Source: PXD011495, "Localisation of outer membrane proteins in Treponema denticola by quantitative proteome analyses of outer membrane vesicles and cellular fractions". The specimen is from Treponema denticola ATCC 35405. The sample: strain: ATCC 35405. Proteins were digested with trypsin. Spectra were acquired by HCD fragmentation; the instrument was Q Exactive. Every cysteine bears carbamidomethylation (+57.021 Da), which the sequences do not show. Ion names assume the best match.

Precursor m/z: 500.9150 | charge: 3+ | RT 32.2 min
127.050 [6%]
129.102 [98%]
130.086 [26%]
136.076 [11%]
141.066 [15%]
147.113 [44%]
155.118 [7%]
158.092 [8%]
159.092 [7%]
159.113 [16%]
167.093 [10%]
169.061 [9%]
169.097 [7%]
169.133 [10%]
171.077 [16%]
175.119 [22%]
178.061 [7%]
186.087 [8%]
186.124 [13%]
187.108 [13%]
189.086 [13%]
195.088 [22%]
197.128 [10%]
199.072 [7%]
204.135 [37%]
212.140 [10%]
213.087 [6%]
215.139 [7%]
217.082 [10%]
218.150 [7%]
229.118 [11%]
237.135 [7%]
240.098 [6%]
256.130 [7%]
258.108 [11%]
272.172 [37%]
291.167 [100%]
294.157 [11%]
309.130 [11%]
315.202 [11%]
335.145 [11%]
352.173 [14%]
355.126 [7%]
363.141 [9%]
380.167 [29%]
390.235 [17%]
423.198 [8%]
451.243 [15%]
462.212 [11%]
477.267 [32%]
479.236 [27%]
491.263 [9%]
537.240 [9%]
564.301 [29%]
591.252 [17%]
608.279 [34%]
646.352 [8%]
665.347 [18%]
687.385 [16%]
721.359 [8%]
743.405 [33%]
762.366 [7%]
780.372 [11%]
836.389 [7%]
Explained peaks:
y1+	147.11
y2+	204.14
y3+	291.17
y4+	390.24
y5+	477.27
y6+	564.30
y7+	665.35
y8+	780.37
b2+	186.09
b4+	380.17
b5+	479.24
b6+	608.28
b7+	721.36
b8+	836.39
y1-H2O+	129.10
y1-NH3+	130.09
y2-H2O+	186.12
y2-NH3+	187.11
y8-H2O+	762.37
b2-NH3+	169.06
b4-NH3+	363.14
b5-NH3+	462.21
b6-NH3+	591.25
a2+	158.09
a4+	352.17
a5+	451.24
int(GH-CO)	167.09
int(TS-H2O)	171.08
int(TS)	189.09
int(GH)	195.09
int(DT-H2O)	199.07
int(DT)	217.08
int(VE)	229.12
int(HV)	237.14
int(GHV)	294.16
int(NGH)	309.13
int(GHVE)	423.20
Proposed peptides:
1) ANGHVEIDTSSVSGK (confidence 0.99)
PTMs: none; Molecular formula: C61H101N19O25; Monoisotopic mass: 1499.7216 Da; Mass error: +1.0 ppm; Backbone bonds with an ion: 12 of 14; Protein's organism: Treponema denticola; Stretches of unproven order: A1-N2, G3-H4